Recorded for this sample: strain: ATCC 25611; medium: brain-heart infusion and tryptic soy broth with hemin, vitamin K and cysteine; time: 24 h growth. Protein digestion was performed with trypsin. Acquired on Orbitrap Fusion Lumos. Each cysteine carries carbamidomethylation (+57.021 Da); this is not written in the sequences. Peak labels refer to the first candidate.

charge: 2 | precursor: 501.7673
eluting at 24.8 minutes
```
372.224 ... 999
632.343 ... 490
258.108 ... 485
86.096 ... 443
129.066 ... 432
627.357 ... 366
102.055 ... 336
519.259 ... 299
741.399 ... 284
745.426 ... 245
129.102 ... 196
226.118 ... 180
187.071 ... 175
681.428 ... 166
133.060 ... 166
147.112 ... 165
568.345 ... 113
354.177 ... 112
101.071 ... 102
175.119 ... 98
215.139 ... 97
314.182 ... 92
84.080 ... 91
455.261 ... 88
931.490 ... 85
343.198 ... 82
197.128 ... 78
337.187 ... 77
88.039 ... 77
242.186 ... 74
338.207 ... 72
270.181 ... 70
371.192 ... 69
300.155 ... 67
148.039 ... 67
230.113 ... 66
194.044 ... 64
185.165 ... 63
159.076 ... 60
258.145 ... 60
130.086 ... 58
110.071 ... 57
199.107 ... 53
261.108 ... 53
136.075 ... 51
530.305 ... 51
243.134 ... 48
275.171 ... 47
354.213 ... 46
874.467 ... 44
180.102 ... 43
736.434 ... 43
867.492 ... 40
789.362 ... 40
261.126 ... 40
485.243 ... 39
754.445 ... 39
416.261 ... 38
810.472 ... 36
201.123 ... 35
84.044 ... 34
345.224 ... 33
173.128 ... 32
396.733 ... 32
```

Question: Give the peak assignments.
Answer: 147.112 -> y1, 275.171 -> y2, 372.224 -> y3, 519.259 -> y4, 632.343 -> y5, 745.426 -> y6, 874.467 -> y7, 931.490 -> y8, 129.066 -> b2, 258.108 -> b3, 371.192 -> b4, 129.102 -> y1-H2O, 130.086 -> y1-NH3, 258.145 -> y2-NH3, 354.213 -> y3-H2O, 455.261 -> y4-CH4SO, 568.345 -> y5-CH4SO, 681.428 -> y6-CH4SO, 810.472 -> y7-CH4SO, 867.492 -> y8-CH4SO, 101.071 -> a2, 230.113 -> a3, 343.198 -> a4, 159.076 -> internal GE-CO, 187.071 -> internal GE, 215.139 -> internal EI-CO, 226.118 -> internal PQ, 243.134 -> internal EI, 261.126 -> internal LM[Oxidation], 300.155 -> internal GEI, 84.044 -> Imm-E-H2O, 84.080 -> Imm-K-NH3, 86.096 -> Imm-L/I, 102.055 -> Imm-E

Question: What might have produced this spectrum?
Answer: AGEILM[Oxidation]PQK (prob. 99%)

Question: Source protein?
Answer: GntR family transcriptional regulator (CLI71_07675, A0A0T7AN45), residues 36 to 44 (other genes whose proteins hold it: 12).

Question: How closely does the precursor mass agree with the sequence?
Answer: m/z (calc) = 501.7681; error = -1.5 ppm.